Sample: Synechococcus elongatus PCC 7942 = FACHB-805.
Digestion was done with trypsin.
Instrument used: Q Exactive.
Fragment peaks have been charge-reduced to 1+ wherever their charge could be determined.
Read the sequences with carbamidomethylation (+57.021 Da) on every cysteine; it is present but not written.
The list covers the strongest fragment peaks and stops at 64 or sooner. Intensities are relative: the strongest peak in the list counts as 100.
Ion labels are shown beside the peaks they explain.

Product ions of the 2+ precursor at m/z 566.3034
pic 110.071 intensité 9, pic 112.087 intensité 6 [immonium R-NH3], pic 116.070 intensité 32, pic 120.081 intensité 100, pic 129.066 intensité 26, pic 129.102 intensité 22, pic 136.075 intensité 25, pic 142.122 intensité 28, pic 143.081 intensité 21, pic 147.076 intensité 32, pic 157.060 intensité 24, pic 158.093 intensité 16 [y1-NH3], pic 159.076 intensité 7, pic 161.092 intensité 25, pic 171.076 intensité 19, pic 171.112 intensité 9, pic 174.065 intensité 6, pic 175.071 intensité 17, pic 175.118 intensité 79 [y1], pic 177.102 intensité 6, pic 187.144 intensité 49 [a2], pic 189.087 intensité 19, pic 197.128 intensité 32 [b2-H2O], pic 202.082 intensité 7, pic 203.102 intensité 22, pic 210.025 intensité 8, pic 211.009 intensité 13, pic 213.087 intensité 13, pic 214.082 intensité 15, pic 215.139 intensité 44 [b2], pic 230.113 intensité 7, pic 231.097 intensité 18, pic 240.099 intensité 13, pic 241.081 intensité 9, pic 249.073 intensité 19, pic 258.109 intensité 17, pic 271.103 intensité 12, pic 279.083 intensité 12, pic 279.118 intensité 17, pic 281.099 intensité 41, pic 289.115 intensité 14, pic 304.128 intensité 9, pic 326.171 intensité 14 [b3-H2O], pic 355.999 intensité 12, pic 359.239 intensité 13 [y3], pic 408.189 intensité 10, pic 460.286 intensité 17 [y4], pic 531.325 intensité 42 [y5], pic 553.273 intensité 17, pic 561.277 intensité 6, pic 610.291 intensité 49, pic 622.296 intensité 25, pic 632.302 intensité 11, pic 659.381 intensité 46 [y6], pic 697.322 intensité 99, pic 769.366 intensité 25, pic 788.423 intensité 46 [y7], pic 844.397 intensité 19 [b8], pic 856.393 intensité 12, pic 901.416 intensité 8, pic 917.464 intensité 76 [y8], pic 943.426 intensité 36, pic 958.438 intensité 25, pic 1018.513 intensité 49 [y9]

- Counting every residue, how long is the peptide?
  Residues: 10.

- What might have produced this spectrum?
  - ITEEQATALR | very high, 99%

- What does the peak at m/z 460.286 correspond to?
  Assignment for m/z 460.286: y4, i.e. the last 4 residues (TALR), charge 1+.

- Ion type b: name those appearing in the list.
  b2 and b8.

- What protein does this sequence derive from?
  Ferrochelatase (hemH, Q31S00), residues 73 to 82.

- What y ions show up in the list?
  y1, y3, y4, y5, y6, y7, y8 and y9.